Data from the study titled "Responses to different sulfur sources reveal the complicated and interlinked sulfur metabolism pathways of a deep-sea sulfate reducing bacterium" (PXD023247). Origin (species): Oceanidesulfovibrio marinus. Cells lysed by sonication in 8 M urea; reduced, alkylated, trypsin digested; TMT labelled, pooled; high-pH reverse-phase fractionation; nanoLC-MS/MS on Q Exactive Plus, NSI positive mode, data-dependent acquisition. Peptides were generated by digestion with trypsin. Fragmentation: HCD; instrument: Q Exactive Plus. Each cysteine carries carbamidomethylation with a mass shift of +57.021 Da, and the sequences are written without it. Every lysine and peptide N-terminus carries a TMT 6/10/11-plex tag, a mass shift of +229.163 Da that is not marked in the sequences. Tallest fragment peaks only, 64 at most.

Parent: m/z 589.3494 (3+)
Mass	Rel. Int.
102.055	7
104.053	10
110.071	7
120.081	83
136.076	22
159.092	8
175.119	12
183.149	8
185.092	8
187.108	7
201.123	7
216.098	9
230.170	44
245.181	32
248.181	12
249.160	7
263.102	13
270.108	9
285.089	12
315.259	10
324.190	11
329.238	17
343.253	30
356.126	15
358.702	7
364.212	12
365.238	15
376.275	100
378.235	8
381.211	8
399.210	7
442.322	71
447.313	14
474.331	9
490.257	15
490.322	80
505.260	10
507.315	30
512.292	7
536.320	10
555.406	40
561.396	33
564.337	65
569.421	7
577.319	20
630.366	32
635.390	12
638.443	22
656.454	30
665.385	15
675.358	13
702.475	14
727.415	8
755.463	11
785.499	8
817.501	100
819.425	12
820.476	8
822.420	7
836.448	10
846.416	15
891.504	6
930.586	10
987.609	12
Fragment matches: y1 +K = 376.275 | y2 +M = 507.315 | y3 +G = 564.337 | y4 +T = 665.385 | y6 +GN = 836.448 | b1 +V = 329.238 | b2 +I = 442.322 | b3 +L = 555.406 | b4 +F = 702.475 | b5 +D = 817.501 | b6 +I = 930.586 | b7 +G = 987.609 | y4-H2O++ = 324.190 | y5-H2O++ = 381.211 | y6-NH3 = 819.425 | int(NT) = 216.098 | int(FD) = 263.102 | Imm-M = 104.053 | Imm-F = 120.081 | cleaved tag = 230.170
Leading candidate: VILFDIGNTGMK (0.99)
Chemical formula: C75[13C]8H138N16[15N]2O21S
Intensity explained: 51%
Bonds covered: 11 of 11
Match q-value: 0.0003
Specificity: one end was not made by the enzyme
Order not fixed by the main ion series: none